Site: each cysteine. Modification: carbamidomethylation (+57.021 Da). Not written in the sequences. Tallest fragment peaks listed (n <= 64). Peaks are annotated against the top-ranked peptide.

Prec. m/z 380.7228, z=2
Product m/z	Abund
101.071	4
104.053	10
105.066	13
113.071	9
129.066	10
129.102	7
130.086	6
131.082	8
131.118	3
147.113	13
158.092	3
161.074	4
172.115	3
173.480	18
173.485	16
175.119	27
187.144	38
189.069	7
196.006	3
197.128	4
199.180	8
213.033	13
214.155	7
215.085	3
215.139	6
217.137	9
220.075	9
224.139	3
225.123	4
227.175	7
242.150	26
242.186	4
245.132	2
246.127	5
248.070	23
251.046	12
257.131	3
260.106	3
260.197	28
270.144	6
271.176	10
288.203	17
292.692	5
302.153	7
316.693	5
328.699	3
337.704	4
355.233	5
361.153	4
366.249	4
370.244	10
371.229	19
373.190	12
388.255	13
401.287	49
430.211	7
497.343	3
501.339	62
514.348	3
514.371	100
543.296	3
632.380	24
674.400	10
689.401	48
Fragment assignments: 501.339: y4, 689.401: y6, 260.197: y2, 632.380: y5, 371.229: y3-NH3, 147.113: y1, 388.255: y3, 373.190: b4, 370.244: y3-H2O, 129.066: b2, 104.053: immonium M, 302.153: int GML, 430.211: int GMLQ, 129.102: y1-H2O, 130.086: y1-NH3, 355.233: int LQL, 316.693: y5^2+, 101.071: a2, 242.186: y2-H2O, 260.106: b3
Top hit: AGMLQLK - 0.99
Theoretical neutral mass: 759.4313 Da
Share of listed intensity explained: 37%
Cleavages seen: 6 of 6
Protein match: Phosphoserine aminotransferase (CHLRE_07g331550v5, A8IH03)
Protein positions: 362-368
Observed mass: 759.431 Da
Stretches of unproven order: none

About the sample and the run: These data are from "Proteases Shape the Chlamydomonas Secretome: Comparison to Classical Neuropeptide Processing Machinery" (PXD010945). Biological source: Chlamydomonas reinhardtii. Peptides were produced with trypsin as the protease. Acquisition: HCD on Orbitrap Fusion.